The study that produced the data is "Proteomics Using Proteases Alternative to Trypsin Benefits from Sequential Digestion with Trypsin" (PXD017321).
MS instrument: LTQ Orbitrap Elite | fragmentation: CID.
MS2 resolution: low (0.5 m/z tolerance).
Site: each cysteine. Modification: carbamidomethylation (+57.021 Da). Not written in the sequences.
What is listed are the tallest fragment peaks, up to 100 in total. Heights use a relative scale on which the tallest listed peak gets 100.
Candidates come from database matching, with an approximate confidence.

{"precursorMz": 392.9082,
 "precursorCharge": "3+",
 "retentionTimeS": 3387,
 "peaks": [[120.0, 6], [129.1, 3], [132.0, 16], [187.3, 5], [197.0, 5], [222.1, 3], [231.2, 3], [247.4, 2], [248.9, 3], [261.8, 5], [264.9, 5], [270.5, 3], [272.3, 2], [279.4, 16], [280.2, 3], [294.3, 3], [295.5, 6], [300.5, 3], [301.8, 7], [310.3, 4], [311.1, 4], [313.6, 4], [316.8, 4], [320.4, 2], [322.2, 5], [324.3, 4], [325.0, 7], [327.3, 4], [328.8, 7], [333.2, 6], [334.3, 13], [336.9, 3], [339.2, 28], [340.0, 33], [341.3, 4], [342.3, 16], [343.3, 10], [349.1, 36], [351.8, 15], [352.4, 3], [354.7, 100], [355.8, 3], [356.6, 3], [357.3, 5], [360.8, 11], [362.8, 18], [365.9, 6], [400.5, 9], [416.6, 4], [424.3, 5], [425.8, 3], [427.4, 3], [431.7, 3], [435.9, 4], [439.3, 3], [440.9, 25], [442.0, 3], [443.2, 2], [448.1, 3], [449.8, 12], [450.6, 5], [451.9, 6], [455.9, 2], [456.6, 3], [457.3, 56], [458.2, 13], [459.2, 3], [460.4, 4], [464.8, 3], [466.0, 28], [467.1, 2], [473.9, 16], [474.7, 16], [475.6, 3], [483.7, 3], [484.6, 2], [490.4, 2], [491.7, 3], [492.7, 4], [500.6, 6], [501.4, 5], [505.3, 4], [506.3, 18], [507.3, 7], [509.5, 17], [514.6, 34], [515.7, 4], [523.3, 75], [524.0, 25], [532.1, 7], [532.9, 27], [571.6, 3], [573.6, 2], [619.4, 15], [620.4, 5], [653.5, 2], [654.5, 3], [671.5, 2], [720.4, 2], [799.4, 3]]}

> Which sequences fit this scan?
DGRKTIKVFL
Est. probability: 0.99
Other candidates: n/a

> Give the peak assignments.
immonium F 120.0, y(1) 132.0, y(6)-H2O^2 351.8, y(9)^3 354.7, y(6)^2 360.8, b(7)^2 400.5, b(4)-H2O 439.3, b(8)-H2O^2 440.9, b(8)^2 449.8, b(4) 457.3, b(4)+i 458.2, y(4) 506.3, y(4)+i 507.3, b(9)-H2O^2 514.6, b(9)^2 523.3, y(5) 619.4, y(5)+i 620.4, b(6) 671.5, y(6) 720.4, b(7) 799.4

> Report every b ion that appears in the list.
b4, b6, b7, b8 and b9.